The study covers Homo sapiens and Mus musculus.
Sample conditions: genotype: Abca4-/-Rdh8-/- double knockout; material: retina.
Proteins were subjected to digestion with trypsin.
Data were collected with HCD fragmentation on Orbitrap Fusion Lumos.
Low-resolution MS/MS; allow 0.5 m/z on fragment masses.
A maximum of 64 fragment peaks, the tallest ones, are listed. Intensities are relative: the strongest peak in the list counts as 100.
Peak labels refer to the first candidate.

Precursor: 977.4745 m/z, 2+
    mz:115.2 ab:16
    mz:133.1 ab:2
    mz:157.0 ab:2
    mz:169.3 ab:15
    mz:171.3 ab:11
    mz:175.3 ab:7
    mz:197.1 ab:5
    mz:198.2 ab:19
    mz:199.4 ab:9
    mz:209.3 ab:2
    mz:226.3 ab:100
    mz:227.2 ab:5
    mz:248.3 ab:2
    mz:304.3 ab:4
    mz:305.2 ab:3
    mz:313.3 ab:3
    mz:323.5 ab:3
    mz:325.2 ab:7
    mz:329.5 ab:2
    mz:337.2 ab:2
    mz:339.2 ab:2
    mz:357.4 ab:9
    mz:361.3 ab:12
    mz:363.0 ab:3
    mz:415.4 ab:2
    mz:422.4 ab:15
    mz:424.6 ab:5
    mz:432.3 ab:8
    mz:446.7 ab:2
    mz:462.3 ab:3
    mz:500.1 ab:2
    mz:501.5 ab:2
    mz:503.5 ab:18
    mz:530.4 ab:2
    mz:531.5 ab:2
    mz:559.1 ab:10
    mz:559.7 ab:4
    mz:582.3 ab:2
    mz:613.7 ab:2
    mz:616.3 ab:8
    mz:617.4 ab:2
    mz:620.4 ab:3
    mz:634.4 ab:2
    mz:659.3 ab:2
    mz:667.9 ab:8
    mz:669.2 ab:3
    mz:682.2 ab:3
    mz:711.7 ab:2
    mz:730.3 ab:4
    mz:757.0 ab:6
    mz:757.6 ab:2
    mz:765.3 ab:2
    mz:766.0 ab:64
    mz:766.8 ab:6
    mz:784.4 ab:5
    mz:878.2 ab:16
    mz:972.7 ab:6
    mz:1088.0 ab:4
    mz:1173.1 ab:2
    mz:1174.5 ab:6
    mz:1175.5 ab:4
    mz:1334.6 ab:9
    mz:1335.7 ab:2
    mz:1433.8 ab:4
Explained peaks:
ion	m/z
a(2)	171.3
y(1)	175.3
y(2)	304.3
y(3)	361.3
b(4)	424.6
y(4)	432.3
y(5) or b(5)-H2O	503.5
y(6)	616.3
y(6) isotope	617.4
b(6)	620.4
y(13) 2+	667.9
y(7)	730.3
y(15) 2+	766.0
y(10)	972.7
y(12)	1174.5
y(12) isotope	1175.5
y(13)	1334.6
y(13) isotope	1335.7
Top hit: VVPQPVC(cam)SN(deam)GGQNLAAGER
Match confidence: high, 95%
Modified residues: carbamidomethylation on C7 and deamidation on N9 | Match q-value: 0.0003 | Taxon: Mus musculus | Order not shown by the fragments: V1-Q4, P5-V6, S8-N9, G10-Q12, L14-A15